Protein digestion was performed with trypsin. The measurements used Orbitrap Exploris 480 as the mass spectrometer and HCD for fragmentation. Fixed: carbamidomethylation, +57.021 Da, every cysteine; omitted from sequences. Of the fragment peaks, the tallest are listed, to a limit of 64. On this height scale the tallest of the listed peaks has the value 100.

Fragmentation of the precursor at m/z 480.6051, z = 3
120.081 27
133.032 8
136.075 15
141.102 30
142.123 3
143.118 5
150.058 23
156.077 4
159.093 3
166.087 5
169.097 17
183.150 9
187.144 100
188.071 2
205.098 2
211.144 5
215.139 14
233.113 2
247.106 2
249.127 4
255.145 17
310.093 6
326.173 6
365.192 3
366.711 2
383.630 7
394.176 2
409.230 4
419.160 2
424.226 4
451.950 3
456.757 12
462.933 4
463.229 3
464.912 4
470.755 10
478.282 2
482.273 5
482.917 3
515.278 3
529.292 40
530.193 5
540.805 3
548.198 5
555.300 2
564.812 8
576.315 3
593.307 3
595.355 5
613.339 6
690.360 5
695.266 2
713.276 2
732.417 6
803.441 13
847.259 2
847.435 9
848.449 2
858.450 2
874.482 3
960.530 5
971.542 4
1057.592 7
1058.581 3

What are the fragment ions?
141.10 is internal PA-CO, 169.10 is internal PA, 183.15 is internal LP-CO, 187.14 is a2, 211.14 is internal LP, 215.14 is b2, 255.15 is y2, 326.17 is internal PLD, 365.19 is internal HIN, 366.71 is y6^2, 409.23 is y11^3, 424.23 is y7^2, 463.23 is internal PLDH, 482.27 is y4, 529.29 is y9^2, 564.81 is y10^2, 576.32 is internal PLDHI, 595.36 is y5, 613.34 is y11^2, 690.36 is internal PLDHIN, 732.42 is y6, 847.44 is y7, 960.53 is y8, 1057.59 is y9

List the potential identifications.
TLPAPLDHINLHV
P(correct): 0.99